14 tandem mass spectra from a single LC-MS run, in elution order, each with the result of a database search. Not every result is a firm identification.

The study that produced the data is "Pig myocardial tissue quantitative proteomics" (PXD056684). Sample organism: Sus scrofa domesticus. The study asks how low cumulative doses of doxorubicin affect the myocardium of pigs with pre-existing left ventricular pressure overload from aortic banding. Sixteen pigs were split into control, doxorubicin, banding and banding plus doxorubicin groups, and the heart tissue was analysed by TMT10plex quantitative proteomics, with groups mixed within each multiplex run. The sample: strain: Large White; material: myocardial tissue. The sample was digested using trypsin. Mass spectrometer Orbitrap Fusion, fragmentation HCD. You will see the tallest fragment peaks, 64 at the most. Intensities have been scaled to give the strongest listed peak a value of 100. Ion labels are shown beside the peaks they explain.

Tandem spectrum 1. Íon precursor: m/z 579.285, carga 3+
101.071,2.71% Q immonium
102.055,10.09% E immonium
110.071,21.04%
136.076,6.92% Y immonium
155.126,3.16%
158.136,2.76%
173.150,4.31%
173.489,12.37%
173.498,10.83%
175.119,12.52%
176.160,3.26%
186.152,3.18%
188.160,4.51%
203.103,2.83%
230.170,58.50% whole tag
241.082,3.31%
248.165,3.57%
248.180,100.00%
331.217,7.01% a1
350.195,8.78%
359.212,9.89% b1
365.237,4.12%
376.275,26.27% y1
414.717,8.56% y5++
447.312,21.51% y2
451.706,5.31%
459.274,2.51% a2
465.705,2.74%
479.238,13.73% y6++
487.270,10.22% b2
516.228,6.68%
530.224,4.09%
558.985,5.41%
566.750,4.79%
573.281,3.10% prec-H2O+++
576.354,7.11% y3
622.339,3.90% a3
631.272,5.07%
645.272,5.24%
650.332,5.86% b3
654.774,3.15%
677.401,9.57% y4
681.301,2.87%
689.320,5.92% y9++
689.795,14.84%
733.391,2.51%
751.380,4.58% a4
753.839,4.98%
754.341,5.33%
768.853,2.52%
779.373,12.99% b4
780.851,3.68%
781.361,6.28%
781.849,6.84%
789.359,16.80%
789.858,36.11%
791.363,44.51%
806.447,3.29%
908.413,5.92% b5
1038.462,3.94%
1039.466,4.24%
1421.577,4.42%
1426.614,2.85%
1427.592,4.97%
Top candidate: [TMT6plex]-EQYEEETEAK[TMT6plex] plus a sodium ion in place of a proton (+21.982 Da), site not determined
Certainty: 0.90
Next best: none

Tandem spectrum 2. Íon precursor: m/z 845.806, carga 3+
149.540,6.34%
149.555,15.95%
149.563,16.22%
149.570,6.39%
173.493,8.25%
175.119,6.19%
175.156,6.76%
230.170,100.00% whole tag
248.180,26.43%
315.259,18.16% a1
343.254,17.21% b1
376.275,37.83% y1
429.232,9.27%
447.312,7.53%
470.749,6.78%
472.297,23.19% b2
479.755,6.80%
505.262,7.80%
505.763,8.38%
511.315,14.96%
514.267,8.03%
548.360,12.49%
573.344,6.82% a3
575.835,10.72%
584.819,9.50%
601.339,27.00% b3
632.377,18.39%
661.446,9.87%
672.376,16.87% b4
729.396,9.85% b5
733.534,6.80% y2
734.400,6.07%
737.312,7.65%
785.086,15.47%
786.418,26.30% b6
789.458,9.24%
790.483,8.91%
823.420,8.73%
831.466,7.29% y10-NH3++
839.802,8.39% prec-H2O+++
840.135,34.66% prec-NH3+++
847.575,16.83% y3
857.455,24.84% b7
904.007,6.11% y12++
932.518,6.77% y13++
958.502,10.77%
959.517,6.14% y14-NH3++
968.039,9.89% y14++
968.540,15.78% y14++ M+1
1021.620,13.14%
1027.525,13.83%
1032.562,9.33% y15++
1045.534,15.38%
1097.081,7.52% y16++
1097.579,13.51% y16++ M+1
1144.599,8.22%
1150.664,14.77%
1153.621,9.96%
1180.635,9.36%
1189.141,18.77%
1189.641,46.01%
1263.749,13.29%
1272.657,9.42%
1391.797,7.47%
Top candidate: [TMT6plex]-LEEAGGASSVQIEM[Carbamidomethyl]NK[TMT6plex]K[TMT6plex]
Certainty: 0.40
Next best: [TMT6plex]-LEEAGGASSVQIE[Carbamidomethyl]MNK[TMT6plex]K[TMT6plex] - 0.30

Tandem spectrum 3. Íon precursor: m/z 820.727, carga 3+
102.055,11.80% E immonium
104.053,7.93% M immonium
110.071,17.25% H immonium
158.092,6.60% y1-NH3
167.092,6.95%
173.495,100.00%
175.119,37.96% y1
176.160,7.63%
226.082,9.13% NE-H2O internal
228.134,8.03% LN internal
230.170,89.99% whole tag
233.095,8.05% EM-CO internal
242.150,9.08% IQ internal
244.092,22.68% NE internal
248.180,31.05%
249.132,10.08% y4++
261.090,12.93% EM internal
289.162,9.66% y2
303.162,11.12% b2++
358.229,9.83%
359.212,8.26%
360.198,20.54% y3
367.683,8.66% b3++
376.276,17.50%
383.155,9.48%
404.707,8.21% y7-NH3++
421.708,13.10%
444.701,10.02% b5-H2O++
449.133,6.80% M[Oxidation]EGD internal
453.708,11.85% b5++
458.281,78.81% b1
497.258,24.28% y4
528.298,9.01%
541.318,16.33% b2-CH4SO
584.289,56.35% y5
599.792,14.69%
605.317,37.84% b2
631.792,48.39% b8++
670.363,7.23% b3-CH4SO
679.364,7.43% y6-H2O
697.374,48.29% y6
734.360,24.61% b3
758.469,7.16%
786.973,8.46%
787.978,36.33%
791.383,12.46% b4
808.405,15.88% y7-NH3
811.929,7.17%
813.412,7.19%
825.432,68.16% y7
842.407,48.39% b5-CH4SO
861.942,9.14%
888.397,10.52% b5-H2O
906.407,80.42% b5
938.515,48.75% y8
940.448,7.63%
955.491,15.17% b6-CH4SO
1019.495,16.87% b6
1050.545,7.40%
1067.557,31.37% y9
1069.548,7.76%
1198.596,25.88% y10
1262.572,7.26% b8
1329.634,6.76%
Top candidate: [TMT6plex]-K[Succinyl]M[Oxidation]EGDLNEMEIQLSHANR
Certainty: 0.90
Next best: none

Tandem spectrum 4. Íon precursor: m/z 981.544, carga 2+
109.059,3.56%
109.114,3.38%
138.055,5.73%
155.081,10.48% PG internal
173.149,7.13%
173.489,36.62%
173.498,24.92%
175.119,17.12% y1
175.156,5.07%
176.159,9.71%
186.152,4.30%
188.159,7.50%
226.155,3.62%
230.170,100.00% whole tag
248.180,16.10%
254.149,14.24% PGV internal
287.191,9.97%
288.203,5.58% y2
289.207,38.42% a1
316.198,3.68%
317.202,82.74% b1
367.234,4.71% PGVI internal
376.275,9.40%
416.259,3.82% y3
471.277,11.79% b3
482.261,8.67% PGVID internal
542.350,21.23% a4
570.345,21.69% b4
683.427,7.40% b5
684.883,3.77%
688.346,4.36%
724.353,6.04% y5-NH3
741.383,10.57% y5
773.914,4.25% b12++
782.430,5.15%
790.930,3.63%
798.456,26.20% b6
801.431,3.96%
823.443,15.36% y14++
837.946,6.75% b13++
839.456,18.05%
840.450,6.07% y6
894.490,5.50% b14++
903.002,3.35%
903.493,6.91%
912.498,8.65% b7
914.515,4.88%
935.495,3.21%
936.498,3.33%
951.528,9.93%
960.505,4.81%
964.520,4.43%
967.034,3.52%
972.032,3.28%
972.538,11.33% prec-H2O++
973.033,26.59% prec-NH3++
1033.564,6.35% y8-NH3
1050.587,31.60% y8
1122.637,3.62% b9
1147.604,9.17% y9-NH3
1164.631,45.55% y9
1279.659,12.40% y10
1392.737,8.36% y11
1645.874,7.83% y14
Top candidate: [TMT6plex]-SPGVIDNPLVMH[Carbamidomethyl]QLR
Certainty: 0.70
Next best: none

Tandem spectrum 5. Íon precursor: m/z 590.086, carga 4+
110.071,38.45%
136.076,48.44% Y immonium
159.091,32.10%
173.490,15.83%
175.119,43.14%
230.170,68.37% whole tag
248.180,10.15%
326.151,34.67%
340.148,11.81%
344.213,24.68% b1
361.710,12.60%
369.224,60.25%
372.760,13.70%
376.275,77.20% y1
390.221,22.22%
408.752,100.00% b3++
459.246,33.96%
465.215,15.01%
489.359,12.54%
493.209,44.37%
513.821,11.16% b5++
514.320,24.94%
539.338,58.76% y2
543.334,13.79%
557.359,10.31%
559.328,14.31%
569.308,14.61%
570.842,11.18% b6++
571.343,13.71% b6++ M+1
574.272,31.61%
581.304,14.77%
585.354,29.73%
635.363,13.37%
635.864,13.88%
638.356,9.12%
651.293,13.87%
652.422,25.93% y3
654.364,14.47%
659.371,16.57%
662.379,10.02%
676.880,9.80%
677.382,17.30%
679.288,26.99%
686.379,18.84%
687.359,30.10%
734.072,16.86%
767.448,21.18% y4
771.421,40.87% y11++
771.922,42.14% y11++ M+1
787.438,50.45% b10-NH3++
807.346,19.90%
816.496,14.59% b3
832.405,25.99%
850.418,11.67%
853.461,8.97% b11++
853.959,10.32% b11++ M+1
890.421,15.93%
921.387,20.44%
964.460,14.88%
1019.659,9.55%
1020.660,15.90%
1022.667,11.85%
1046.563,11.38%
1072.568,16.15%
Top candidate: [TMT6plex]-NK[TMT6plex]DPLNETVVDLYK[TMT6plex], carrying a sodium ion in place of a proton (+21.982 Da) at an undetermined site
Certainty: 0.90
Next best: none

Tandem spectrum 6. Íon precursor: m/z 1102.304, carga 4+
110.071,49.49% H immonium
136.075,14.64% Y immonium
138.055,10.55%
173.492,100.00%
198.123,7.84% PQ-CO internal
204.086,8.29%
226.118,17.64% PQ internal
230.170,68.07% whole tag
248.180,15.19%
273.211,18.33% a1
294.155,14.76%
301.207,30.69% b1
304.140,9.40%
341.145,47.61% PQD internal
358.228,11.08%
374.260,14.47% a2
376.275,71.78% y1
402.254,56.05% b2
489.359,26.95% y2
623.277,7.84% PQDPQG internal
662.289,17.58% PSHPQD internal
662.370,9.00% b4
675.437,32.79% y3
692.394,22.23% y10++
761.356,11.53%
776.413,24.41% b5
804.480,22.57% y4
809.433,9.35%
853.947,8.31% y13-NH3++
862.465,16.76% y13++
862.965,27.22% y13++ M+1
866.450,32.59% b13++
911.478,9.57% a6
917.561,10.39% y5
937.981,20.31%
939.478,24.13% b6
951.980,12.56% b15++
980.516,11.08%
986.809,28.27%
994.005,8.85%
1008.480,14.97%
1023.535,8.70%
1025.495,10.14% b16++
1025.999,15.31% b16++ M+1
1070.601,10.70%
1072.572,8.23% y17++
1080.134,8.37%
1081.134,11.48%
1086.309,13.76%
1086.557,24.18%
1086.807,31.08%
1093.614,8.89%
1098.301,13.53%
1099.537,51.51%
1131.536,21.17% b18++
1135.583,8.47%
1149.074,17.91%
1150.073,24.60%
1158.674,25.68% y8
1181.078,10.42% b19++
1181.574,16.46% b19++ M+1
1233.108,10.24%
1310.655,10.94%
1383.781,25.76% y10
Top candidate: [TMT6plex]-ATPYNYPVPLRDDGNM[Oxidation]PDVPSHPQDPQGPSLEWLK[TMT6plex] isolated at M+1
Certainty: 0.95
Next best: none

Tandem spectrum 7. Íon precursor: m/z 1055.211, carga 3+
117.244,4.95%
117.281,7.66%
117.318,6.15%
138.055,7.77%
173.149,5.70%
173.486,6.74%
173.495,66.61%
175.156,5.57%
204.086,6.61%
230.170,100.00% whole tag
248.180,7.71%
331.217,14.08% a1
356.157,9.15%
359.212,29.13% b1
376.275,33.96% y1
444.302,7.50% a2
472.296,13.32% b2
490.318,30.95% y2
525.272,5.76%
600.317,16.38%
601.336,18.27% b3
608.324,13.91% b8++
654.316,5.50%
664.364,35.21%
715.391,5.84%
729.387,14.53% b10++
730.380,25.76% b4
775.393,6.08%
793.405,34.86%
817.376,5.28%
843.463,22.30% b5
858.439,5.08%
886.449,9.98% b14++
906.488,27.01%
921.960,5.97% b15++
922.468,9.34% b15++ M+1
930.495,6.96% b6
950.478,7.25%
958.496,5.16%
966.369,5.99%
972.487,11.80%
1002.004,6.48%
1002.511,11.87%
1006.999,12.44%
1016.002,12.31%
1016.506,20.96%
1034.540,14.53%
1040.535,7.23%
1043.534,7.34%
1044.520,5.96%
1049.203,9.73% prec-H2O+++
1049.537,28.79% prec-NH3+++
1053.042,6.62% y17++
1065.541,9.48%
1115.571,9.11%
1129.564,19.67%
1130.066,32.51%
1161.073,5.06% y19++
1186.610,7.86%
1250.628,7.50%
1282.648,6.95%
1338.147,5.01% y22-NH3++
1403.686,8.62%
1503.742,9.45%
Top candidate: [TMT6plex]-ELEEISERLEEAGGASSVQIEM[Carbamidomethyl]NK[TMT6plex]
Certainty: 0.35
Next best: [TMT6plex]-ELEEISERLEE[Carbamidomethyl]AGGASSVQIEMNK[TMT6plex] - 0.20; [TMT6plex]-ELEEISERLEEAGGASSVQIE[Carbamidomethyl]MNK[TMT6plex] - 0.20

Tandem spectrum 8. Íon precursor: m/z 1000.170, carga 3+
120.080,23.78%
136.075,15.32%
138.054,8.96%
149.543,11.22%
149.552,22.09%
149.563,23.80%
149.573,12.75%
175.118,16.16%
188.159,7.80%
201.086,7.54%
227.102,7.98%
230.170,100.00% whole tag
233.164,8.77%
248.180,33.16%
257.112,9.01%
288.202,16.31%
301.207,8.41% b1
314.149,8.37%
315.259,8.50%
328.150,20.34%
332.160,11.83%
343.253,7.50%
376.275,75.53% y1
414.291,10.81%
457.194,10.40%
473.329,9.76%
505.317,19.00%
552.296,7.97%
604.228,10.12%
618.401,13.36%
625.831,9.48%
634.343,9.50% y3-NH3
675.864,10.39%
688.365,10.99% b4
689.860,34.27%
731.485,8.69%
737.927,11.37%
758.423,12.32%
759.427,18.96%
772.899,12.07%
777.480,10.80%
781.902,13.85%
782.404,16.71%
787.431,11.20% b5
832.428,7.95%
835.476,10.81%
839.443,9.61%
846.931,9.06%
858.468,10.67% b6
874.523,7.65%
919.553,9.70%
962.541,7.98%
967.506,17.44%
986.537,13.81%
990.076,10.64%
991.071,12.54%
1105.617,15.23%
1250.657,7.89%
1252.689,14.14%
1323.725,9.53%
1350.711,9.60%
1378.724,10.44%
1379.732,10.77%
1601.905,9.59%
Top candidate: [TMT6plex]-AC[Carbamidomethyl]VQVAQDC[Carbamidomethyl]GTDALDLWTLM[Oxidation]QK[TMT6plex] isolated at M+1
Certainty: 0.75
Next best: [TMT6plex]-AC[Carbamidomethyl]VQVAQDC[Carbamidomethyl]GTDALDLWTLM[Oxidation]Q[Deamidated]K[TMT6plex] - 0.10

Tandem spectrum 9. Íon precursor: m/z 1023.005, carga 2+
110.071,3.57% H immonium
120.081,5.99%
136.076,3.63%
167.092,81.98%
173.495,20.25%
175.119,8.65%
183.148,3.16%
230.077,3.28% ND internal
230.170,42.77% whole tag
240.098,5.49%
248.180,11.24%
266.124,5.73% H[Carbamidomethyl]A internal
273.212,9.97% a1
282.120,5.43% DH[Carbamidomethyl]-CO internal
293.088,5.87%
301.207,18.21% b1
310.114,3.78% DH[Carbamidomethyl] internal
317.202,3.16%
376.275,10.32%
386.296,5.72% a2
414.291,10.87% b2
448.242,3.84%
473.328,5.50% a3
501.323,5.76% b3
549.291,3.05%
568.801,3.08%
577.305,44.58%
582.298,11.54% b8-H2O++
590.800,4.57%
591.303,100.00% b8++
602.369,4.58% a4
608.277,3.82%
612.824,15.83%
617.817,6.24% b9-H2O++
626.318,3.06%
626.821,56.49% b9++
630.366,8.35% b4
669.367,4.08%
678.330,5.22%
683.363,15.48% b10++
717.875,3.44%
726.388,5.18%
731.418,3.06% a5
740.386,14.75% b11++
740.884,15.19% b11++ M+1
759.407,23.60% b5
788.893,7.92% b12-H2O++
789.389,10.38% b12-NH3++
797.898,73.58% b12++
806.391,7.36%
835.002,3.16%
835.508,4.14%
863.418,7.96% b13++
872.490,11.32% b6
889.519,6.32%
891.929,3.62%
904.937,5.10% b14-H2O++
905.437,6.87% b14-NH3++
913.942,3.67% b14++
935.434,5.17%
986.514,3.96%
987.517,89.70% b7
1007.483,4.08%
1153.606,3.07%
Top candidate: [TMT6plex]-AISEELDH[Carbamidomethyl]ALNDMTSI
Certainty: 0.75
Next best: none

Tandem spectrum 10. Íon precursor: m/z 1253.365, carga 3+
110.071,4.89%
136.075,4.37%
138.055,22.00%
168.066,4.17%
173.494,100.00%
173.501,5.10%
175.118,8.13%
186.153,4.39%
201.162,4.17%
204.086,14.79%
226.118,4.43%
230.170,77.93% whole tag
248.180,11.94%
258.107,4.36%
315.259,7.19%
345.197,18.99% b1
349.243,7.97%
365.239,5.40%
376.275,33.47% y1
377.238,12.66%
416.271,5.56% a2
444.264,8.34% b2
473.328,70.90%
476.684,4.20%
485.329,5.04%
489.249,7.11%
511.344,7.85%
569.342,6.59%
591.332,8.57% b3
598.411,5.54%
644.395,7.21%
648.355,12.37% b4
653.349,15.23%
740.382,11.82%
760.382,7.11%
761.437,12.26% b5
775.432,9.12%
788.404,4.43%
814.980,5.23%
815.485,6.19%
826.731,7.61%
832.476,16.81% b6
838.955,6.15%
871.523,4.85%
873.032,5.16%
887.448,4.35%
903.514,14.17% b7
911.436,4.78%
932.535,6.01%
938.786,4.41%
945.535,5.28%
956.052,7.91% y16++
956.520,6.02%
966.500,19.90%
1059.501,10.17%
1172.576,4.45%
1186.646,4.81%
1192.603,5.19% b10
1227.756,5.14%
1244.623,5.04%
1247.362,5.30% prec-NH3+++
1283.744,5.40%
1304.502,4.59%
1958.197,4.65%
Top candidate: [TMT6plex]-DVFGLAASSDQLNVISC[Carbamidomethyl]QGLVTPGRPGISLVK[TMT6plex] isolated at M+1
Certainty: 0.85
Next best: none

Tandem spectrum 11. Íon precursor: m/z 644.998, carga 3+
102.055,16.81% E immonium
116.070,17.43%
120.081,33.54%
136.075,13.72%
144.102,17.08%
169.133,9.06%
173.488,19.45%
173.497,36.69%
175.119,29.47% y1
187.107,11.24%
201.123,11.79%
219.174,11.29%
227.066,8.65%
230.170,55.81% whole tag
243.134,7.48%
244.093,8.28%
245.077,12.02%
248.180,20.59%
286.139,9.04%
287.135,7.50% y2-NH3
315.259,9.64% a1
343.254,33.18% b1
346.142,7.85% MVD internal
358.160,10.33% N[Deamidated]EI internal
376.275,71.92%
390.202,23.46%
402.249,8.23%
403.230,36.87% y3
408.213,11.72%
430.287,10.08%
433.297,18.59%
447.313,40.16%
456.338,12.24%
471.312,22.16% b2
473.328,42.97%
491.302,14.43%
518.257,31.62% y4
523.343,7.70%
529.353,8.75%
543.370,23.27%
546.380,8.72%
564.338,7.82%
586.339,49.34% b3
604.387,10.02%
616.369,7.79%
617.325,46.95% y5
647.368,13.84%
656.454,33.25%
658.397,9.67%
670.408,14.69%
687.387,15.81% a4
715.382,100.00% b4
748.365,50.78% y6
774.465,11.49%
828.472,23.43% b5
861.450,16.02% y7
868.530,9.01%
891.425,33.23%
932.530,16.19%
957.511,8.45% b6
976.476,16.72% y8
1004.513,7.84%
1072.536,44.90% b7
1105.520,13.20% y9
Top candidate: [TMT6plex]-LQN[Deamidated]EIEDLMVDVER
Certainty: 0.99
Next best: none

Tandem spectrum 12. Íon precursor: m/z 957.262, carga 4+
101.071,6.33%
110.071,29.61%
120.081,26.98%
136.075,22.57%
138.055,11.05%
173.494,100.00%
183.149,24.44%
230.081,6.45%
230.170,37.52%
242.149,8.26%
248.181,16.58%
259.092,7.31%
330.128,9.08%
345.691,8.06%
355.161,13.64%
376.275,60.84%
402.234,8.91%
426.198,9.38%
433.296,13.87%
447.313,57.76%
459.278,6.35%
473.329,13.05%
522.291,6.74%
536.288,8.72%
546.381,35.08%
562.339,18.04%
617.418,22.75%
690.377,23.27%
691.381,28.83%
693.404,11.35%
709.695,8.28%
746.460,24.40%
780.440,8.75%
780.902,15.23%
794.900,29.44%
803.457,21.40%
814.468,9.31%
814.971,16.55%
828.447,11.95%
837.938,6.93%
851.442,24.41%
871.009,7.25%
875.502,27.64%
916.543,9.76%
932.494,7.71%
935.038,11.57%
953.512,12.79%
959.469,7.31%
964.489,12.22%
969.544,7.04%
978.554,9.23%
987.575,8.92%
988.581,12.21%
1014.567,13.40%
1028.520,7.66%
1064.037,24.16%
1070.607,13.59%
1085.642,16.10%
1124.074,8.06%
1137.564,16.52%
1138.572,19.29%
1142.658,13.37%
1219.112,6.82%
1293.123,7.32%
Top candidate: no confident match

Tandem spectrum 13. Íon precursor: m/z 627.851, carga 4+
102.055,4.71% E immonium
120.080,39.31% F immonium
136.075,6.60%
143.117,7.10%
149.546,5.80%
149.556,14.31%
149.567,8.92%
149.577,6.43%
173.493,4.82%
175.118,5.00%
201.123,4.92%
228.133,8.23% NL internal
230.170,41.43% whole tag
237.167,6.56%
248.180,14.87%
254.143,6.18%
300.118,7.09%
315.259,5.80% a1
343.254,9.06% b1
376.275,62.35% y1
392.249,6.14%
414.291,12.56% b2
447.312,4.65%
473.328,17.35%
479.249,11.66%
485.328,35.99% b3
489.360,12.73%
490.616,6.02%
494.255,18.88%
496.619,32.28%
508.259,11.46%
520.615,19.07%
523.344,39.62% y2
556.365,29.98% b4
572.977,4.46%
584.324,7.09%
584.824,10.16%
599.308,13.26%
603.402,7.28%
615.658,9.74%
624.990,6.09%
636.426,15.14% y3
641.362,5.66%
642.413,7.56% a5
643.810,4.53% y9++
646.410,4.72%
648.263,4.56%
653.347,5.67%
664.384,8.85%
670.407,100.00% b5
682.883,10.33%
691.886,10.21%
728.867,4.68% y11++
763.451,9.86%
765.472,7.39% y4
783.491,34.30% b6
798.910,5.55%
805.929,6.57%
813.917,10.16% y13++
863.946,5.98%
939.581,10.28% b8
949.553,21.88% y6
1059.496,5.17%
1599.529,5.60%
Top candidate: [TMT6plex]-IAAANLVGIGLPSDPSELFK[TMT6plex] and a calcium ion in place of two protons (+37.947 Da), position not fixed by the fragments
Certainty: 0.90
Next best: none

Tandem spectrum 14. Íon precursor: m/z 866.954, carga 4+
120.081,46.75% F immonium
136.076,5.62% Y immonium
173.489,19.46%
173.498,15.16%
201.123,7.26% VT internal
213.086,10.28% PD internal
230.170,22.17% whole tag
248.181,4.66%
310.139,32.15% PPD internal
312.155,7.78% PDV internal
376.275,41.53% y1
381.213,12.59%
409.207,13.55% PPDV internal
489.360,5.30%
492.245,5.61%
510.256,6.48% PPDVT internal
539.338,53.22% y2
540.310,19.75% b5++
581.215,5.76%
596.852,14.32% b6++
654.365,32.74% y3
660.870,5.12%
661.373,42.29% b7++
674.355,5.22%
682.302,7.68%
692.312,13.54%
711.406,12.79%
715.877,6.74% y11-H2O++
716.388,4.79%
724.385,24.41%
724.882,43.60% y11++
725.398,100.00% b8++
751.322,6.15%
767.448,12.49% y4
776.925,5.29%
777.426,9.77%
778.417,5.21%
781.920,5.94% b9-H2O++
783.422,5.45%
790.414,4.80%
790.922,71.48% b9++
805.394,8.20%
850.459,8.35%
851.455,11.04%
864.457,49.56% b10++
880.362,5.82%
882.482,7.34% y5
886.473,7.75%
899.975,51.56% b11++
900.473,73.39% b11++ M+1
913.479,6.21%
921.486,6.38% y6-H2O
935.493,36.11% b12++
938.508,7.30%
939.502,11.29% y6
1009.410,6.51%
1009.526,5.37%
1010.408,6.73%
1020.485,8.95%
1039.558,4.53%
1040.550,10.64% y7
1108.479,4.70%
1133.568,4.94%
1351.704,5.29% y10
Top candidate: [TMT6plex]-FSK[TMT6plex]EEIEQMFAAFPPDVTGN[Deamidated]LDYK[TMT6plex]
Certainty: 0.85
Next best: [TMT6plex]-FSK[TMT6plex]EEIEQMFAAFPPDVTGNLDYK[TMT6plex] isolated at M+1 - 0.05